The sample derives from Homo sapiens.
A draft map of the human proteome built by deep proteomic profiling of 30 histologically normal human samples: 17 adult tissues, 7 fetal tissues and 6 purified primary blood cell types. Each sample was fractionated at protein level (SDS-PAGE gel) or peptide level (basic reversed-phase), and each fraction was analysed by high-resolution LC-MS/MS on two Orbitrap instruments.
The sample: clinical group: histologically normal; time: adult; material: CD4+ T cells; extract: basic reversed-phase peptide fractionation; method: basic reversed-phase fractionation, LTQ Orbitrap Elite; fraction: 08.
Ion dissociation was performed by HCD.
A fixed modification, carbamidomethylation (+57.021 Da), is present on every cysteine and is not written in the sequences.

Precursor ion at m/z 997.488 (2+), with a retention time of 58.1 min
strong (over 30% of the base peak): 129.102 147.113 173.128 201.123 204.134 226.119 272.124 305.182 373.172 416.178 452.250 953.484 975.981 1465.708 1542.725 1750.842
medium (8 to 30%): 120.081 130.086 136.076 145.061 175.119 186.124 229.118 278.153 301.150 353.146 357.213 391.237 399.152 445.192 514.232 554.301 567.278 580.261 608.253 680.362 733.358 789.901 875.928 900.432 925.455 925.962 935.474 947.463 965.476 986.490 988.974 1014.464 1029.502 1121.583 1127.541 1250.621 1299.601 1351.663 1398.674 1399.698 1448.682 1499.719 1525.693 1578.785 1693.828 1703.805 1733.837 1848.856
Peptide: (carb)-TVGDINTERPGMLDFTGK
ID confidence: high
Matched intensity: 65%; Backbone bonds with an ion: 15 of 17; Organism: Homo sapiens
Annotation: 120.081 = imm. F, 129.102 = y1-18, 130.086 = y1-17, 145.061 = b1, 147.113 = y1, 186.124 = y2-18, 201.123 = int(DI-28), 204.134 = y2, 226.119 = b2-18, 229.118 = int(DI), 272.124 = int(VGD), 301.150 = b3, 305.182 = y3, 416.178 = b4, 452.250 = y4, 514.232 = int(PGMLD), 567.278 = y5, 680.362 = y6, 733.358 = y13^2, 789.901 = y14^2, 875.928 = y16^2, 925.455 = y17^2, 925.962 = y17^2 isotope, 947.463 = y9-18, 965.476 = y9, 988.974 = precursor-17^2, 1029.502 = b9, 1121.583 = y10, 1250.621 = y11, 1351.663 = y12, 1448.682 = y13-17, 1465.708 = y13, 1525.693 = b14-17, 1542.725 = b14, 1578.785 = y14, 1693.828 = y15, 1750.842 = y16